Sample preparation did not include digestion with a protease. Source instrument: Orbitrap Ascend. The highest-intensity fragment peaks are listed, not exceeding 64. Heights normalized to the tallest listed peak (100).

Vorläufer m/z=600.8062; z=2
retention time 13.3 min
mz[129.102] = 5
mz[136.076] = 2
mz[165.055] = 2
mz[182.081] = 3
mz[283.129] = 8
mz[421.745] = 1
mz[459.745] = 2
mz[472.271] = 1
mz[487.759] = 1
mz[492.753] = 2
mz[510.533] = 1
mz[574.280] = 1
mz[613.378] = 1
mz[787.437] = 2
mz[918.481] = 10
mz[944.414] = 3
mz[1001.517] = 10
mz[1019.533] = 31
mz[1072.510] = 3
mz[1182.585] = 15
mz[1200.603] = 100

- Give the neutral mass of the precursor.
  1199.598 Da [(m/z − 1.00728) × 2].

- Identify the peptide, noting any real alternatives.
  KKKNNSSMTY 99%

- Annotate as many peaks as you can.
  - 136.076: imm Y
- 182.081: y1
- 283.129: y2
- 459.745: b8++
- 613.378: b5
- 787.437: b7
- 918.481: b8
- 944.414: y8
- 1001.517: b9-H2O
- 1019.533: b9
- 1072.510: y9
- 1200.603: precursor

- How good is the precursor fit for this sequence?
  From the calculated m/z, 600.8057, an error of +0.8 ppm follows.